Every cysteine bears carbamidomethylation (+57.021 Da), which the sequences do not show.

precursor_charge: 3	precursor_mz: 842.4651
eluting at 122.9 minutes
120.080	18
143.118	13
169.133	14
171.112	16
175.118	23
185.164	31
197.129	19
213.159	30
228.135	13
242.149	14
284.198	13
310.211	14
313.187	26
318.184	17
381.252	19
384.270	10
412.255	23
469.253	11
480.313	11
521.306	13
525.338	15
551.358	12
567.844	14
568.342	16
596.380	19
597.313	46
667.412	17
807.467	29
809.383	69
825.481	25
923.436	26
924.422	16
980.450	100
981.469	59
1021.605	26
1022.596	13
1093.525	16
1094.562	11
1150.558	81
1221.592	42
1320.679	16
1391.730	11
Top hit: LVAGALAASAPVIAVAGLGNPDQFFR (0.99)
Mods: none; Monoisotopic mass: 2524.3802 Da; Precursor mass error: -2.7 ppm; Matched intensity: 80%; Bond coverage: 19 of 25; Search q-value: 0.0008; Protein: Dipeptidyl peptidase 2 (Dpp7, Q9EPB1); Protein positions: 188-213; Organism: Rattus norvegicus; Observed mass: 2524.373 Da; Termini: one end was not made by the enzyme
Fragment ions:
  175.118 y1
  469.253 y3
  597.313 y4
  809.383 y6
  923.436 y7
  980.450 y8
  1093.525 y9
  1150.558 y10
  1221.592 y11
  1320.679 y12
  1391.730 y13
  213.159 b2
  284.198 b3
  412.255 b5
  525.338 b6
  596.380 b7
  667.412 b8
  825.481 b10
  1021.605 b12
  807.467 b10-H2O
  185.164 a2
  143.118 internal VA-CO
  169.133 internal PV-CO
  171.112 internal VA
  197.129 internal PV
  228.135 internal VAG
  242.149 internal GAL
  310.211 internal PVI
  313.187 internal AGAL
  480.313 internal PVIAV
  120.080 F immonium

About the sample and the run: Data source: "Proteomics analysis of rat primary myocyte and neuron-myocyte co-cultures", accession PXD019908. The sample under study is from Rattus norvegicus. Digestion: trypsin. The measurements were made on Q Exactive.